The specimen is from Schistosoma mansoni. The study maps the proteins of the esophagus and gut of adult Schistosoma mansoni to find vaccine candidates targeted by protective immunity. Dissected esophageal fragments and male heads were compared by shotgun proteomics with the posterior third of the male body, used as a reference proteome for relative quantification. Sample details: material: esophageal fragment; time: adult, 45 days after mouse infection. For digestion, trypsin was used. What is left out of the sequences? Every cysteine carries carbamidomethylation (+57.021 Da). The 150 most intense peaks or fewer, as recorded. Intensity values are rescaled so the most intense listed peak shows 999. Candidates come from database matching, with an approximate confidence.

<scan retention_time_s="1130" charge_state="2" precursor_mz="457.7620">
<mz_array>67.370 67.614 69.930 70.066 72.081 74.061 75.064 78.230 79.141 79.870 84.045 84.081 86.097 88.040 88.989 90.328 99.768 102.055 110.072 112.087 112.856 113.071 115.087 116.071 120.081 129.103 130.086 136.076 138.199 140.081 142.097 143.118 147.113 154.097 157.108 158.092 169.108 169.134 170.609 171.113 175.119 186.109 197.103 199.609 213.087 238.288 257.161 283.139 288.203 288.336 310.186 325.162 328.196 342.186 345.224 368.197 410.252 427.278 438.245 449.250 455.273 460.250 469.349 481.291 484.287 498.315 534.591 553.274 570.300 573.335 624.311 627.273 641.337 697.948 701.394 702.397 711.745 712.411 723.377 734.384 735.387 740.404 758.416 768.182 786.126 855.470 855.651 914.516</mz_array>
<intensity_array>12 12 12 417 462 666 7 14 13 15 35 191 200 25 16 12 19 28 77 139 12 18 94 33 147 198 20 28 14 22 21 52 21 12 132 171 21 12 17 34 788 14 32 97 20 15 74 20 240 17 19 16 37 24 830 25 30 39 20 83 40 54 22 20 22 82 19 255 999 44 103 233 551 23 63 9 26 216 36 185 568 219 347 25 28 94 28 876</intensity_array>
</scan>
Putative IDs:
  RGQIDAVR (near certain)
Mods: none
Elemental formula: C37H67N15O12
Monoisotopic mass: 913.5094 Da
Mass error: +0.1 ppm
Explained intensity: 63%
Backbone bonds with an ion: 7 of 7
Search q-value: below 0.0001
Organism: Schistosoma mansoni
Observed mass: 913.509 Da
Assignments: [(72.081, "imm(V)"), (84.045, "imm(Q-NH3)"), (86.097, "imm(L/I)"), (88.040, "imm(D)"), (112.087, "imm(R-NH3)"), (143.118, "internal AV-CO"), (157.108, "y1-H2O"), (158.092, "y1-NH3"), (171.113, "internal AV"), (175.119, "y1"), (197.103, "b2-NH3"), (257.161, "y2-NH3"), (325.162, "b3-NH3"), (328.196, "y3-NH3"), (342.186, "b3"), (345.224, "y3"), (427.278, "a4"), (438.245, "b4-NH3"), (449.250, "p-NH3^2"), (455.273, "b4"), (460.250, "y4"), (553.274, "b5-NH3"), (570.300, "b5"), (573.335, "y5"), (624.311, "b6-NH3"), (641.337, "b6"), (701.394, "y6"), (702.397, "y6 13C"), (712.411, "a7"), (723.377, "b7-NH3"), (740.404, "b7"), (758.416, "y7"), (914.516, "p")]